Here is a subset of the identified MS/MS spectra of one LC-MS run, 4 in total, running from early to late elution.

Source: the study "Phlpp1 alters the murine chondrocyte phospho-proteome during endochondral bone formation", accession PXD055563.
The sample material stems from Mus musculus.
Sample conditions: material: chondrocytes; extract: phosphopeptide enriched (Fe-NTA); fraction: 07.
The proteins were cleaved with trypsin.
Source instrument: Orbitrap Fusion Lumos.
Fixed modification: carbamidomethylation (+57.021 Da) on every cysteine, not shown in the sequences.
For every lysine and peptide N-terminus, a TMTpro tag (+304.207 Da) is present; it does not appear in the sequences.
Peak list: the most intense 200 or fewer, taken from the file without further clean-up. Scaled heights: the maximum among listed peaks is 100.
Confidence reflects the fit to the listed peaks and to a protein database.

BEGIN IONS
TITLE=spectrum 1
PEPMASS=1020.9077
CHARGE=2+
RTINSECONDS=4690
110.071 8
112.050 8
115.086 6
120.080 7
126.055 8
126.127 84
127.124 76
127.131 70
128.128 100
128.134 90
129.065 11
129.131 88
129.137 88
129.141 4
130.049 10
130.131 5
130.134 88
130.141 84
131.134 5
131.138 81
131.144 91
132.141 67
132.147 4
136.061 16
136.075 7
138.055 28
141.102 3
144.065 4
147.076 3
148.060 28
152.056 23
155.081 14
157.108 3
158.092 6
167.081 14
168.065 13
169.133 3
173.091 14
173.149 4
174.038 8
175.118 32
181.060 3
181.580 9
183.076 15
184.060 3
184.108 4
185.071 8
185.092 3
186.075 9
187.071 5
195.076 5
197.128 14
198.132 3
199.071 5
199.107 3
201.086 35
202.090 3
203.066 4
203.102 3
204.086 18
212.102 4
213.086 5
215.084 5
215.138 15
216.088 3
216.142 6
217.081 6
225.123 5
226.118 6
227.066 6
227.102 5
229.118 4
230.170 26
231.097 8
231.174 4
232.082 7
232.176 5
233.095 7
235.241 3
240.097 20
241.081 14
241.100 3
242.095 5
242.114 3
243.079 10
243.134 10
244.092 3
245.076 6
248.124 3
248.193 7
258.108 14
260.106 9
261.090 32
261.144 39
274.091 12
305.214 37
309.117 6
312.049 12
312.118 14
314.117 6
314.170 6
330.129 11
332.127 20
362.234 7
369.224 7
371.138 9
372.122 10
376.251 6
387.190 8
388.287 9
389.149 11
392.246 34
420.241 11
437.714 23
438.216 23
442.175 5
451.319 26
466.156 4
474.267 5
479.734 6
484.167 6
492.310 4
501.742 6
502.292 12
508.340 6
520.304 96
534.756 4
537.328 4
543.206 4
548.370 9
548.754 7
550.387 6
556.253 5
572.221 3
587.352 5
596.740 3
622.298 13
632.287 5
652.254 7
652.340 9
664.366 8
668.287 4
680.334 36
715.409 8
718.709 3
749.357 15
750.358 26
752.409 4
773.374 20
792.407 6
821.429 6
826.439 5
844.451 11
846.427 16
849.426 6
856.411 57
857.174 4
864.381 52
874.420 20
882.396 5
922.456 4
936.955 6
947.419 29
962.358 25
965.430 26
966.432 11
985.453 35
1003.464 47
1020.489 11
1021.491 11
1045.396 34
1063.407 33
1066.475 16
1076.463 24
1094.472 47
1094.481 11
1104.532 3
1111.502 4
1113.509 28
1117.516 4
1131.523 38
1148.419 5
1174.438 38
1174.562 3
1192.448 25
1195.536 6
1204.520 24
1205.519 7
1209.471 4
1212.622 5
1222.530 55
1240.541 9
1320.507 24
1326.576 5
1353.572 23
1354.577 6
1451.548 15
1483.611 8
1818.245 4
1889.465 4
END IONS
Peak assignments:
y1: 148.060
y2: 261.144
b1: 392.246
b2: 520.304
b3: 680.334
b5: 962.358
b6: 1063.407
b7: 1192.448
b8: 1320.507
b9: 1451.548
y1-H2O: 130.049
y2-H2O: 243.134
b2-H2O: 502.292
b4-H3PO4: 749.357
b5-H3PO4: 864.381
b6-H3PO4: 965.430
b6-H2O: 1045.396
b7-H3PO4: 1094.472
b7-H2O: 1174.438
b8-H3PO4: 1222.530
b9-H3PO4: 1353.572
a2: 492.310
a3: 652.340
internal-EAE-H2O: 312.118
internal-MEA-H2O: 314.117
internal-AEL: 314.170
internal-EAE: 330.129
internal-MEA: 332.127
internal-EQM-H2O: 371.138
internal-EQM: 389.149
whole tag: 305.214
tag reporter: 126.127
tag reporter: 127.124
tag reporter: 127.131
tag reporter: 128.128
tag reporter: 128.134
tag reporter: 129.131
tag reporter: 129.137
tag reporter: 129.141
tag reporter: 130.131
tag reporter: 130.134
tag reporter: 130.141
tag reporter: 131.134
tag reporter: 131.138
tag reporter: 131.144
tag reporter: 132.141
tag reporter: 132.147
b6-H3PO4 isotope: 966.432
b9-H3PO4 isotope: 1354.577
Shortlist: {"SQCS[Phospho]DTEQMEAELE": "99%"}
Bond coverage: 10 of 13
Protein's organism: Mus musculus

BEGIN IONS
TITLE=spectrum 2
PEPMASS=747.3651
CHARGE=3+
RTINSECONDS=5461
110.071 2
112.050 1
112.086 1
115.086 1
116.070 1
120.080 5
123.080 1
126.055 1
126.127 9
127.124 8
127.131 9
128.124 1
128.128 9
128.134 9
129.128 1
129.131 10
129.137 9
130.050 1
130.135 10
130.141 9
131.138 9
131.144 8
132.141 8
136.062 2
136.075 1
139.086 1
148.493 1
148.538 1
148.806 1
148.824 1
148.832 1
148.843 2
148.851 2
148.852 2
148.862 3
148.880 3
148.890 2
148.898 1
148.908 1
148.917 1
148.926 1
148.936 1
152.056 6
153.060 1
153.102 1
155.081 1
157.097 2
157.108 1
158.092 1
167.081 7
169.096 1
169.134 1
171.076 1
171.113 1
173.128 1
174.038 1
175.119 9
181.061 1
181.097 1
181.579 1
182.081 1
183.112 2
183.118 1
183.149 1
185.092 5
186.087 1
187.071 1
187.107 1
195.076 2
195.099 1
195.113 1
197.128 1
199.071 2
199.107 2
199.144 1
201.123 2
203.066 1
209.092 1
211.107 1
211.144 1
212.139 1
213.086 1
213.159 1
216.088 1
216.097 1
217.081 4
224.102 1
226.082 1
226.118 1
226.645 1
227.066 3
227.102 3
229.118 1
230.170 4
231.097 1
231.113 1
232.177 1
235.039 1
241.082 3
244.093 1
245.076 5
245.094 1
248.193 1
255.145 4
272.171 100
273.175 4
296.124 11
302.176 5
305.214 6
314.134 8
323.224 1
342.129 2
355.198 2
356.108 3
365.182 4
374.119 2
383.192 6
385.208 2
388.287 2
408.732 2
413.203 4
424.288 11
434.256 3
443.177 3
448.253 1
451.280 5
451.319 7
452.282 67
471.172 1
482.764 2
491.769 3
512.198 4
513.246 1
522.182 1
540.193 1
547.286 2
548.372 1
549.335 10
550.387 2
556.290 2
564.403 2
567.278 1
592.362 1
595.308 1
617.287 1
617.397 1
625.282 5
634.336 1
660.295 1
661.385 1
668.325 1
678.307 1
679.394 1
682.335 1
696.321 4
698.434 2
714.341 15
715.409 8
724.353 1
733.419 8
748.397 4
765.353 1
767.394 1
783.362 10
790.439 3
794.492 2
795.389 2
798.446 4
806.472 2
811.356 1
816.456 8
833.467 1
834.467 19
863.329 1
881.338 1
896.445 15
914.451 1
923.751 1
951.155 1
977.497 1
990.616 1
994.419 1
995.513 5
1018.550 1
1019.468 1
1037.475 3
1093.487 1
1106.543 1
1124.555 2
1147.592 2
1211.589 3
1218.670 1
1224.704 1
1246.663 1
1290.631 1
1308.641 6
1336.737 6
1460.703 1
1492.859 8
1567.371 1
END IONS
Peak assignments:
y1: 175.119
y2: 272.171
y5: 617.287
y6: 714.341
y7: 881.338
y8: 994.419
y9: 1093.487
b1: 452.282
b2: 549.335
b4: 733.419
b5: 834.467
b7: 1018.550
b8: 1147.592
b9: 1246.663
y1-H2O: 157.108
y1-NH3: 158.092
y2-NH3: 255.145
y7-H3PO4: 783.362
y7-H2O: 863.329
y8-H3PO4: 896.445
y9-H3PO4: 995.513
y10-H3PO4: 1124.555
y11-H3PO4: 1211.589
y12-H3PO4: 1308.641
b4-H2O: 715.409
b5-H2O: 816.456
a1: 424.288
a5: 806.472
a9: 1218.670
internal-PS-CO: 157.097
internal-PS-H2O: 167.081
internal-TP-CO: 171.113
internal-TP-H2O: 181.097
internal-PS: 185.092
internal-PP: 195.113
internal-SE-H2O: 199.071
internal-TP: 199.107
internal-EV-CO: 201.123
internal-EV-H2O: 211.107
internal-DP: 213.086
internal-VL: 213.159
internal-SE: 217.081
internal-ED-H2O: 227.066
internal-EV: 229.118
internal-TE: 231.097
internal-ED: 245.076
internal-PSE-H2O: 296.124
internal-PSE: 314.134
internal-EDP: 342.129
internal-PPST: 383.192
internal-PSEV: 413.203
internal-PTED: 443.177
internal-PPSTPS: 567.278
immonium R-NH3: 112.086
immonium F: 120.080
whole tag: 305.214
tag reporter: 126.127
tag reporter: 127.124
tag reporter: 127.131
tag reporter: 128.124
tag reporter: 128.128
tag reporter: 128.134
tag reporter: 129.128
tag reporter: 129.131
tag reporter: 129.137
tag reporter: 130.135
tag reporter: 130.141
tag reporter: 131.138
tag reporter: 131.144
tag reporter: 132.141
y2 isotope: 273.175
Shortlist: {"FPPSTPSEVLS[Phospho]PTEDPR": "99%"}
Bond coverage: 12 of 16
Protein's organism: Mus musculus

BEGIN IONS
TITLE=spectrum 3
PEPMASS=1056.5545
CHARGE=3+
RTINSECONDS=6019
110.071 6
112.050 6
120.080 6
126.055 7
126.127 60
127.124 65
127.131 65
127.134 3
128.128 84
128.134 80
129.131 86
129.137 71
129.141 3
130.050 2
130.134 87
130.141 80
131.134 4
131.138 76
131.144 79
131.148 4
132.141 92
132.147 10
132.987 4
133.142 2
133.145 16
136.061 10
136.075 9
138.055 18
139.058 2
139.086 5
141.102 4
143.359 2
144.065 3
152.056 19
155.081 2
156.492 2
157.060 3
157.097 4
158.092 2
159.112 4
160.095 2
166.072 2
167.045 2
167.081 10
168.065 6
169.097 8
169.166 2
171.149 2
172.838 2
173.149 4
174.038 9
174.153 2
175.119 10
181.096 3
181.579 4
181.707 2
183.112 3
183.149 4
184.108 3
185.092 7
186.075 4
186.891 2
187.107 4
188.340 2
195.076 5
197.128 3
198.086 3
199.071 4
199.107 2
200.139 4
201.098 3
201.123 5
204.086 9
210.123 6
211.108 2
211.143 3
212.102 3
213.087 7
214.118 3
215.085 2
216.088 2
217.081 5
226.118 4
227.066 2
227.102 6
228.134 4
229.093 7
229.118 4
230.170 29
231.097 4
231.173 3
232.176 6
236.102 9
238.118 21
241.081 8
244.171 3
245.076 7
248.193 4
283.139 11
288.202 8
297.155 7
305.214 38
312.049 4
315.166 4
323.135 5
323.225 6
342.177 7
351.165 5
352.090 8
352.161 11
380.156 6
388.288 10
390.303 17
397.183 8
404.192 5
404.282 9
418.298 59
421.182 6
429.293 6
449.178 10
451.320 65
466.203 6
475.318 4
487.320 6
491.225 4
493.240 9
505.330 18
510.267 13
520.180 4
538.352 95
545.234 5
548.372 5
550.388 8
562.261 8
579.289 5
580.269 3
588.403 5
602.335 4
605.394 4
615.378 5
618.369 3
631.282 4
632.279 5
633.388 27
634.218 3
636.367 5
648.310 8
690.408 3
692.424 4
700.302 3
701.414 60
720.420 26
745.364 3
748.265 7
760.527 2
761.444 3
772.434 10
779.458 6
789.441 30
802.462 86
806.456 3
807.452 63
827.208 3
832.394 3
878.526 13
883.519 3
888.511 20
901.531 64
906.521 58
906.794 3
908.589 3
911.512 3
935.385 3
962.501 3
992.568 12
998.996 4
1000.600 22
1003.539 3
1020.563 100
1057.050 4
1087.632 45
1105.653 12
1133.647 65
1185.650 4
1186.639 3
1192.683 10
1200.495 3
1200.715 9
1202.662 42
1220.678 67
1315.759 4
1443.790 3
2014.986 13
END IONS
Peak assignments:
y1: 451.320
y2: 538.352
y3: 701.414
y4: 802.462
y5: 901.531
y6: 1000.600
y7: 1087.632
y8: 1200.715
b1: 418.298
b2: 505.330
b3: 633.388
b4: 720.420
b5: 807.452
b6: 906.521
b7: 1020.563
b8: 1133.647
b9: 1220.678
y5-H2O: 883.519
b2-H2O: 487.320
b3-H2O: 615.378
b5-H2O: 789.441
b6-H2O: 888.511
b7-NH3: 1003.539
b9-H2O: 1202.662
a1: 390.303
a3: 605.394
a4: 692.424
a5: 779.458
a6: 878.526
a7: 992.568
a8: 1105.653
a9: 1192.683
internal-PA-CO: 141.102
internal-SP-CO: 157.097
internal-SV-CO: 159.112
internal-SP-H2O: 167.081
internal-PA: 169.097
internal-LS-H2O: 183.112
internal-SP: 185.092
internal-SV: 187.107
internal-NL-CO: 200.139
internal-NN-CO: 201.098
internal-LS: 201.123
internal-VN: 214.118
internal-NL: 228.134
internal-NN: 229.093
internal-PAN: 283.139
internal-NLS-H2O: 297.155
internal-NLS: 315.166
internal-NNL: 342.177
internal-PSS[Phospho]: 352.090
internal-PANN: 397.183
internal-PANNL: 510.267
internal-PSS[Phospho]PA: 520.180
internal-PSS[Phospho]PAN: 634.218
immonium Y: 136.075
whole tag: 305.214
tag reporter: 126.127
tag reporter: 127.124
tag reporter: 127.131
tag reporter: 127.134
tag reporter: 128.128
tag reporter: 128.134
tag reporter: 129.131
tag reporter: 129.137
tag reporter: 129.141
tag reporter: 130.134
tag reporter: 130.141
tag reporter: 131.134
tag reporter: 131.138
tag reporter: 131.144
tag reporter: 131.148
tag reporter: 132.141
tag reporter: 132.147
tag reporter: 133.142
tag reporter: 133.145
Shortlist: {"LSQSSVNLSPSS[Phospho]PANNLSVVTYSK": "85%", "LSQSSVNLSPS[Phospho]SPANNLSVVTYSK": "10%"}
Bond coverage: 17 of 23
Protein's organism: Mus musculus

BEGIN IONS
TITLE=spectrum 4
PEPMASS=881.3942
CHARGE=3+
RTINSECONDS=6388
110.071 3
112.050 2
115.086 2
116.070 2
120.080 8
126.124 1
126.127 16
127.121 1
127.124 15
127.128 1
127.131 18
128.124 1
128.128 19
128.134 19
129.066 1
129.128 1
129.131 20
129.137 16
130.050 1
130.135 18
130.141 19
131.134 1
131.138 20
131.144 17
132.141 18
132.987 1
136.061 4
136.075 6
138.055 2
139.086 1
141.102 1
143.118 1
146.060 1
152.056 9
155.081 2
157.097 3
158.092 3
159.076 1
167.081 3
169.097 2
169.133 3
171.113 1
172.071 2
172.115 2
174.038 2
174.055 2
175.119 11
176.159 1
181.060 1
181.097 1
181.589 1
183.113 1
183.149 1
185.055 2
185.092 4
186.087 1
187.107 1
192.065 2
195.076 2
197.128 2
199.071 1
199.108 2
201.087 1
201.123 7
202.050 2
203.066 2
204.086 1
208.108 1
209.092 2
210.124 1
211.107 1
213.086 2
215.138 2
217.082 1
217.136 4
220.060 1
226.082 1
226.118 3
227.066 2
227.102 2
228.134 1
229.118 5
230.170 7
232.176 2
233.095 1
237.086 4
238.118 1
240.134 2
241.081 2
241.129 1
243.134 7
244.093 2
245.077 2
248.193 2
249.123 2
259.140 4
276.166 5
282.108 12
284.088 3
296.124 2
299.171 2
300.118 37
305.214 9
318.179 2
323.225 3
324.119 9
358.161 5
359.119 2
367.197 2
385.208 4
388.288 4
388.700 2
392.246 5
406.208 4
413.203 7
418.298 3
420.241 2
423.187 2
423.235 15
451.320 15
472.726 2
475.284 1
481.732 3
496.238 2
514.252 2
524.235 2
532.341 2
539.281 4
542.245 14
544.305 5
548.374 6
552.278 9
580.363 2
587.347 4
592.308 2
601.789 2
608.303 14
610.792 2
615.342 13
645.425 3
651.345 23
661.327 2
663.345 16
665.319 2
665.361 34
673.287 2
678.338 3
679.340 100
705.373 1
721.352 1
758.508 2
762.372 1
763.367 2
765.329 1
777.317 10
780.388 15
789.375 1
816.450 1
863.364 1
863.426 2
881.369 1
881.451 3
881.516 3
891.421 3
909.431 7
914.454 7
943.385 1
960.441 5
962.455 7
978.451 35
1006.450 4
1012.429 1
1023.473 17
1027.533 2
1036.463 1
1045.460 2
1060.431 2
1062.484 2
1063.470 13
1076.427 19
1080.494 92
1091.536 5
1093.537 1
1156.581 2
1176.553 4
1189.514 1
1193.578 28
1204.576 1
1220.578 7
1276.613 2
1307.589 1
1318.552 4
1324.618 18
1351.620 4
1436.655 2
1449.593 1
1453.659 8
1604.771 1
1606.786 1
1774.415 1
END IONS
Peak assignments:
y1: 175.119
y2: 276.166
y3: 423.235
y4: 552.278
y5: 665.361
y6: 780.388
y7: 909.431
y8: 1023.473
y9: 1080.494
y10: 1193.578
y11: 1324.618
y12: 1453.659
b1: 392.246
b2: 539.281
b4: 777.317
b7: 1076.427
b8: 1189.514
b9: 1318.552
b10: 1449.593
y1-NH3: 158.092
y2-NH3: 259.140
y3-NH3: 406.208
y6-H2O: 762.372
y6-NH3: 763.367
y7-H2O: 891.421
y8-NH3: 1006.450
y9-H2O: 1062.484
y9-NH3: 1063.470
y10-NH3: 1176.553
y11-NH3: 1307.589
y17-NH3(2+): 960.441
b2-CH4SO: 475.284
b3-H3PO4: 608.303
b4-H3PO4: 679.340
b6-H3PO4: 863.426
b6-H2O: 943.385
b7-H3PO4: 978.451
b7-CH4SO: 1012.429
b8-H3PO4: 1091.536
b9-H3PO4: 1220.578
b10-H3PO4: 1351.620
internal-AP-CO: 141.102
internal-IG-CO: 143.118
internal-PS-CO: 157.097
internal-PS-H2O: 167.081
internal-AP: 169.097
internal-IG: 171.113
internal-GN: 172.071
internal-SD-H2O: 185.055
internal-PS: 185.092
internal-DL-CO: 201.123
internal-SD: 203.066
internal-LE-CO: 215.138
internal-ED-CO: 217.082
internal-NE-H2O: 226.082
internal-ED-H2O: 227.066
internal-DL: 229.118
internal-LE: 243.134
internal-NE: 244.093
internal-ED: 245.077
internal-FT: 249.123
internal-PSD-H2O: 282.108
internal-PSD: 300.118
internal-DLE: 358.161
internal-NED: 359.119
internal-PSDL: 413.203
internal-PSDLE: 542.245
internal-PSDLEM: 673.287
immonium F: 120.080
whole tag: 305.214
tag reporter: 126.124
tag reporter: 126.127
tag reporter: 127.121
tag reporter: 127.124
tag reporter: 127.128
tag reporter: 127.131
tag reporter: 128.124
tag reporter: 128.128
tag reporter: 128.134
tag reporter: 129.128
tag reporter: 129.131
tag reporter: 129.137
tag reporter: 130.135
tag reporter: 130.141
tag reporter: 131.134
tag reporter: 131.138
tag reporter: 131.144
tag reporter: 132.141
Shortlist: {"SM[Oxidation]S[Phospho]APSDLEMIGNEDLEFTR": "99%"}
Bond coverage: 16 of 19
Protein's organism: Mus musculus